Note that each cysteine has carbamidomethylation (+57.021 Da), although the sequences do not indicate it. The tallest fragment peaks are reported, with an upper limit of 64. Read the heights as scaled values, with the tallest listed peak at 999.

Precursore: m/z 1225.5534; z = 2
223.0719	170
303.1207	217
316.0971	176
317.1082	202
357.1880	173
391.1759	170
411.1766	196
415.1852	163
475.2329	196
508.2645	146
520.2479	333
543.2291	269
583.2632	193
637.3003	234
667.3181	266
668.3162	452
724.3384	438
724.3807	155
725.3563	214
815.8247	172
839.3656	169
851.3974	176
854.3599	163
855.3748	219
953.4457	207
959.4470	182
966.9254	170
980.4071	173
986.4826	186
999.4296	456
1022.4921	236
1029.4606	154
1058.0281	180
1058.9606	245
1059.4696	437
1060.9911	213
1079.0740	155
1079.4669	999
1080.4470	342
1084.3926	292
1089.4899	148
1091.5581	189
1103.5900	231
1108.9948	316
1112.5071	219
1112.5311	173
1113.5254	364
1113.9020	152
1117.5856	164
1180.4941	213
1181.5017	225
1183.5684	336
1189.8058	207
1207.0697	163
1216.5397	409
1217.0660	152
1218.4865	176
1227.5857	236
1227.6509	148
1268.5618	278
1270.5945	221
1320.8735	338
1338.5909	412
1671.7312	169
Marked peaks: 357.1880 is int AVW | 391.1759 is int WFG | 520.2479 is b4 | 543.2291 is y4 | 667.3181 is b5 | 724.3384 is b6 | 855.3748 is y15-NH3^2+ | 999.4296 is b9 | 1058.9606 is y18^2+ | 1059.4696 is y18^2+ iso1 | 1079.4669 is y8 | 1112.5311 is b10 | 1180.4941 is y9 | 1181.5017 is y9 iso1 | 1183.5684 is b11 | 1216.5397 is precursor-H2O^2+ | 1270.5945 is b12 | 1338.5909 is y11
Peptide: YAVWFGGSMLASTPEFYQVCH
How sure: high, 99%
PTMs: only the fixed ones | Chemical formula: C114H156N26O31S2 | Precursor mass error: +2.1 ppm | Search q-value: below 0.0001 | Protein match: Actin-related protein 3 (ACTR3, P61158) | Protein positions: 375-395 | Termini: one end was not made by the enzyme | Residues whose order the peaks leave open: Y1-V3, G7-M9, P14-Y17, Q18-H21

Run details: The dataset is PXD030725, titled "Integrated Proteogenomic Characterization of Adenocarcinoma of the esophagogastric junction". The sample is from Homo sapiens. Sample details: material: esophagogastric junction tissue. Enzyme: trypsin. Instrument of acquisition: autoflex.